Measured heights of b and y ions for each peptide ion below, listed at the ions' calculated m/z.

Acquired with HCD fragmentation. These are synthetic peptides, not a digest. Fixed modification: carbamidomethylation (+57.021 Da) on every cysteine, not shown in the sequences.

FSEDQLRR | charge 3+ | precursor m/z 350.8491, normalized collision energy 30
175.119	15	y1
286.685	39	y4++
331.220	1	y2
344.198	16	y5++
408.720	20	y6++
452.236	100	y7++
572.363	1	y4
687.390	1	y5

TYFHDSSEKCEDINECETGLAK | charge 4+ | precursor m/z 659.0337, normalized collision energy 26
147.113	12	y1
218.150	12	y2
265.118	7	b2
388.255	17	y4
389.692	12	y7++
454.213	4	y8++
489.303	39	y5
500.530	17	b12+++
511.235	4	y9++
549.246	4	b4
576.239	4	b14+++
618.346	51	y6
619.253	9	b15+++
692.777	10	b11++
750.291	100	b12++
751.305	13	b6
778.376	52	y7
806.833	41	b13++
863.854	25	b14++
907.419	28	y8
928.376	20	b15++
967.379	6	b8
1021.462	7	y9
1151.947	4	b19++

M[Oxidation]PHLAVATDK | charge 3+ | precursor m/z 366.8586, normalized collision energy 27
147.113	26	y1
182.097	1	y3++
217.616	8	y4++
248.123	10	b4++
262.140	35	y2
267.150	6	y5++
283.641	10	b5++
363.187	55	y3
382.154	29	b3
427.740	11	y8++
434.225	100	y4
476.267	13	y9++
495.238	16	b4
533.293	34	y5
566.276	30	b5
604.330	16	y6
665.344	7	b6
717.414	9	y7
736.381	1	b7

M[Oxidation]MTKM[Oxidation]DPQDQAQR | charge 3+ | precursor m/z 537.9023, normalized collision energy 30
175.119	15	y1
279.083	18	b2
303.178	12	y2
374.215	31	y3
380.131	3	b3
385.648	11	b6++
421.709	94	y7++
434.174	9	b7++
498.203	7	b8++
502.273	46	y4
555.717	7	b9++
616.788	7	y10++
617.300	100	y5
655.261	2	b5
667.312	32	y11++
732.832	7	y12++
745.359	24	y6
770.288	38	b6
842.411	33	y7
957.438	2	y8
1104.474	5	y9

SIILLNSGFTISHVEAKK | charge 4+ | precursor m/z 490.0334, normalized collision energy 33
147.113	55	y1
201.123	100	b2
275.208	4	y2
314.207	47	b3
346.245	10	y3
356.211	5	y6++
399.727	22	y7++
427.292	20	b4
456.269	13	y8++
475.287	19	y4
506.793	48	y9++
574.356	18	y5
580.327	22	y10++
604.340	3	b17+++
608.838	23	y11++
652.354	30	y12++
709.375	15	y13++
711.415	18	y6
798.447	49	y7
911.531	20	y8
1012.579	22	y9

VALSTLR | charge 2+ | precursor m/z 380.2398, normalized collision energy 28
171.113	34	b2
175.119	6	y1
284.197	2	b3
288.203	2	y2
295.187	3	y5++
371.229	2	b4
389.251	10	y3
476.283	52	y4
589.367	100	y5
660.404	57	y6

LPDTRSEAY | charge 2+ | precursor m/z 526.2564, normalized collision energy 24
182.081	8	y1
211.144	6	b2
253.118	4	y2
326.171	2	b3
400.201	2	b7++
435.719	11	b8++
469.714	100	y8++
726.342	5	y6
799.394	4	b7
841.369	18	y7
870.432	8	b8
938.421	19	y8

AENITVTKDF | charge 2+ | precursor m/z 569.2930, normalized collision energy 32
166.086	17	y1
201.087	62	b2
281.113	12	y2
315.130	89	b3
409.208	39	y3
428.214	11	b4
510.256	68	y4
529.262	5	b5
609.324	30	y5
628.330	2	b6
710.372	100	y6
823.456	15	y7
937.499	26	y8
972.500	9	b9
1066.542	2	y9